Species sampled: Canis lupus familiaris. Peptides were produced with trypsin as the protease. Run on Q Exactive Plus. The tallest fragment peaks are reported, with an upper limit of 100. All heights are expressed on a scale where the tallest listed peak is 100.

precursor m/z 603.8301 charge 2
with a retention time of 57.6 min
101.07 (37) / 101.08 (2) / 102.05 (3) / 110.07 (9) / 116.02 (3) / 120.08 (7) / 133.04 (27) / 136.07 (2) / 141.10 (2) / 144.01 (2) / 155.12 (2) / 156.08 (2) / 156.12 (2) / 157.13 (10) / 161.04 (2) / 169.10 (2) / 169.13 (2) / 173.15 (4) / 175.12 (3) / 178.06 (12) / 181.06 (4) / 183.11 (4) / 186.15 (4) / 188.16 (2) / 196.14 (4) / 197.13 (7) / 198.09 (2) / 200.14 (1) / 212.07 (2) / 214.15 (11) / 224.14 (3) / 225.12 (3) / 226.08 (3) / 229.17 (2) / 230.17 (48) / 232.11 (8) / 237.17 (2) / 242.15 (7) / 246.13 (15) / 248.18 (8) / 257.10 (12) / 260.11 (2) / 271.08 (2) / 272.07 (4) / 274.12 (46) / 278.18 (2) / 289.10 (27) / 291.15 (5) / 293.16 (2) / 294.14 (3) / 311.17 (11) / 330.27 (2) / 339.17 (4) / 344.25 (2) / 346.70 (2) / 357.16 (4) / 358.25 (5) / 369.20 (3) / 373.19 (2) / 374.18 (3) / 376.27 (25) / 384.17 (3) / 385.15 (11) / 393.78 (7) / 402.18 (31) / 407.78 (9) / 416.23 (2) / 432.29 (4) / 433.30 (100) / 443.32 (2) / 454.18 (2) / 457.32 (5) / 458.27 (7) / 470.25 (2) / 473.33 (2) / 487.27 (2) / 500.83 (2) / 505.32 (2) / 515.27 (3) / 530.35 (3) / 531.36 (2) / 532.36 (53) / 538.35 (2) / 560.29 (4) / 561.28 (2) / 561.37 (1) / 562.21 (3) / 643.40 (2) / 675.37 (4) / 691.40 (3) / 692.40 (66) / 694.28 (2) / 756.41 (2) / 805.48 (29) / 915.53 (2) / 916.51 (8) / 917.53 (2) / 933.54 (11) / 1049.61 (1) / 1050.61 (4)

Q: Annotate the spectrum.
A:
y1	376.27
y2	433.30
y3	532.36
y4	692.40
y4++	346.70
y5	805.48
y6	933.54
b2	274.12
b3	402.18
b4	515.27
y4-NH3	675.37
y6-NH3	916.51
b3-H2O	384.17
b3-NH3	385.15
a2	246.13
a3	374.18
a4	487.27
int QL-CO	214.15
int C[+57.0215]V-CO	232.11
int QL	242.15
int C[+57.0215]V	260.11
int C[+57.0215]Q	289.10
int LC[+57.0215]V	373.19
int C[+57.0215]QLC[+57.0215]	562.21
imm(Q)	101.07
imm(C(cam))	133.04
whole tag	230.17

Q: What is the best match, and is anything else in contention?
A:
* LC[+57.0215]QLC[+57.0215]VGK[+229.1629], firm

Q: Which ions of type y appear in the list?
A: y1, y2, y3, y4, y5 and y6.

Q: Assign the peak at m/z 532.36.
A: The m/z 532.36 peak is y3, meaning the last 3 residues (VGK), charge 1+.

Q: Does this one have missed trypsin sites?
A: No, none.